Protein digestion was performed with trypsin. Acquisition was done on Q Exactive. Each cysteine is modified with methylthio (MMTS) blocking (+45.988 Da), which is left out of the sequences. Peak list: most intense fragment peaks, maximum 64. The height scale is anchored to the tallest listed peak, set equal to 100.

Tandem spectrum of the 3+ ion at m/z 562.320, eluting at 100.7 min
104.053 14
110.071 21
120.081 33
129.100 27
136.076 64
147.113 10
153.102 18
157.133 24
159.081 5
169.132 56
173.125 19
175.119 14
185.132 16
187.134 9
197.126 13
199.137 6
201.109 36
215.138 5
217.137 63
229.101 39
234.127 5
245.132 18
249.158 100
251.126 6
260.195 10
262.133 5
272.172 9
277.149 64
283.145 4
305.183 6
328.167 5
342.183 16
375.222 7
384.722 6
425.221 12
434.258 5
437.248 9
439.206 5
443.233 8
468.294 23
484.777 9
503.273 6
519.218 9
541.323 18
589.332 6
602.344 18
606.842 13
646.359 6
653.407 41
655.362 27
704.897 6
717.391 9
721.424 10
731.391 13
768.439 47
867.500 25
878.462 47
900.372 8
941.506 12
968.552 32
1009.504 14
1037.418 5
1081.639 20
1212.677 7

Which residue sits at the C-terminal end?
The residue is arginine (R).

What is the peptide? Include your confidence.
YIVPMLTVN[+0.9840]GKPVPR (99%)

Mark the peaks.
Imm-M = 104.053 | Imm-Y = 136.076 | y1 = 175.119 | int(LT) = 215.138 | int(ML-CO) = 217.137 | int(PM) = 229.101 | int(ML) = 245.132 | a2 = 249.158 | y2 = 272.172 | int(VPM) = 328.167 | int(PML) = 342.183 | y7(2+) = 384.722 | y8(2+) = 434.258 | y12(3+) = 437.248 | int(PMLT) = 443.233 | y4 = 468.294 | y9(2+) = 484.777 | y10(2+) = 541.323 | y11(2+) = 606.842 | y12-H2O(2+) = 646.359 | y6 = 653.407 | y12(2+) = 655.362 | y13(2+) = 704.897 | b6 = 717.391 | y7 = 768.439 | y8 = 867.500 | y9 = 968.552 | y10 = 1081.639 | y11 = 1212.677